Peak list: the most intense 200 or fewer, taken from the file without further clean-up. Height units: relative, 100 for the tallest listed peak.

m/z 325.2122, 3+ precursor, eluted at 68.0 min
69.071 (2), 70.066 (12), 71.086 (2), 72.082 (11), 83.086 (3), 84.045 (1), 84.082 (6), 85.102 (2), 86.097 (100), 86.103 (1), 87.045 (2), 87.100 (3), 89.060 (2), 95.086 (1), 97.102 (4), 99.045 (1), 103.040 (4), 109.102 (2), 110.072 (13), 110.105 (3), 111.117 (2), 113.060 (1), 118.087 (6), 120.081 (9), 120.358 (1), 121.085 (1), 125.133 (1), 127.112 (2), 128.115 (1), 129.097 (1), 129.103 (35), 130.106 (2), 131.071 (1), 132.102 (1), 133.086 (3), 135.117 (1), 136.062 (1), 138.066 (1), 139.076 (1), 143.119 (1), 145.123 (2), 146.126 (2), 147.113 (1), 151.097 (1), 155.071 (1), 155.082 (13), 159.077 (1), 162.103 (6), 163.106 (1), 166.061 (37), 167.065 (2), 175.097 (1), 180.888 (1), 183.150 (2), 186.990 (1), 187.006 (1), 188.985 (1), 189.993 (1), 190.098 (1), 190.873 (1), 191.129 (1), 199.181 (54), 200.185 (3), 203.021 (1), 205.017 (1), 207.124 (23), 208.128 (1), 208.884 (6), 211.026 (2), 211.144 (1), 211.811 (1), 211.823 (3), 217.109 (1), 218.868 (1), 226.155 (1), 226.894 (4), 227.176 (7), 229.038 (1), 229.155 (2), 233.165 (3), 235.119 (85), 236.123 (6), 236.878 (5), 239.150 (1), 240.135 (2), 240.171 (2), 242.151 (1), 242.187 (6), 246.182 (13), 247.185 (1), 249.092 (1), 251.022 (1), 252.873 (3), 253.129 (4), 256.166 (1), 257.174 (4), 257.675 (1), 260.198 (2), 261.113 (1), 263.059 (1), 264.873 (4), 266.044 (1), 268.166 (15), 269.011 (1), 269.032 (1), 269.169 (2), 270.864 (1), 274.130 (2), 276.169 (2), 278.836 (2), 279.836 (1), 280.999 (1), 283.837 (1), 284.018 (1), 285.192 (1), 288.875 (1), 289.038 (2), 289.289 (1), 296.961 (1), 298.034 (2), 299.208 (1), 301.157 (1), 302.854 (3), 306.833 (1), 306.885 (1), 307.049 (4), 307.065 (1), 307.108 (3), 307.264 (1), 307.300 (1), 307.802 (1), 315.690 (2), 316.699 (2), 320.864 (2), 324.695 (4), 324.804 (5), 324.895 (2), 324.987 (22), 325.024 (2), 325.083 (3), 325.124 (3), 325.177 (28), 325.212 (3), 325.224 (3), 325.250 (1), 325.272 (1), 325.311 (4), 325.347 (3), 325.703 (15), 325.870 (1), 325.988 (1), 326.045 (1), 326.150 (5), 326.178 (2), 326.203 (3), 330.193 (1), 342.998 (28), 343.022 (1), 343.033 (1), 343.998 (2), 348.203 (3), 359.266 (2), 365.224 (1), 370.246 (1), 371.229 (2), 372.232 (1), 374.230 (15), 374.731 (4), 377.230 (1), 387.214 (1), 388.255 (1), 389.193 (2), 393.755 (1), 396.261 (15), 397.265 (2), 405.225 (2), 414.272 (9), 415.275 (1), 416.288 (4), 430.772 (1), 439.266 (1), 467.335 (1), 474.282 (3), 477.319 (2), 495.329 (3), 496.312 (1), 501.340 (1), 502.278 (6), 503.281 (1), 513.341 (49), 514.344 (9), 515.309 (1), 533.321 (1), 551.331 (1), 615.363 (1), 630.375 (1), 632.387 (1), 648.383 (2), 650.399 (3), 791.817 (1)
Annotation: y1 +V 118.087; y2 +K 246.182; y3 +L 359.266; y4 +G 416.288; y5 +P 513.341; y5++ 257.174; y6 +H 650.399; y7++ +P 374.230; y8++ +L 430.772; b2 +LL 227.176; b6 615.363; y2-NH3 229.155; y5-NH3 496.312; a2 199.181; prec+++ 325.212; int PGL 268.166; int GLK 299.208; int LPH 348.203; int PHPG 389.193; int PGLK 396.261; int HPGL 405.225; int PHPGL 502.278; int PHPGLK 630.375; immonium P 70.066; immonium V 72.082; immonium K-NH3 84.082; immonium L/I 86.097; immonium H 110.072; immonium L/I isotope 87.100; a2 isotope 200.185; y2 isotope 247.185; y5++ isotope 257.675; int PGL isotope 269.169; y7++ isotope 374.731; int PGLK isotope 397.265; int PHPGL isotope 503.281; y5 isotope 514.344
Top candidate: LLPHPGLKV
Est. probability: 0.99
Close rivals: none
Formula: C47H80N12O10
Calculated monoisotopic mass: 972.6120 Da
Precursor mass error: +2.8 ppm
Intensity explained: 40%
Bonds covered: 8 of 8
Measured neutral mass: 972.615 Da
Residues the ladder does not order: none

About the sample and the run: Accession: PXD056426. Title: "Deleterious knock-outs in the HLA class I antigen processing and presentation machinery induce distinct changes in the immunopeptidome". The material is from Homo sapiens. The sample: strain: HAP1; material: cultured cells; extract: HLA class I immunopeptides (W6/32 immunoprecipitation). These peptides were analyzed without prior protease digestion. How were the spectra acquired? On Q Exactive HF, using HCD.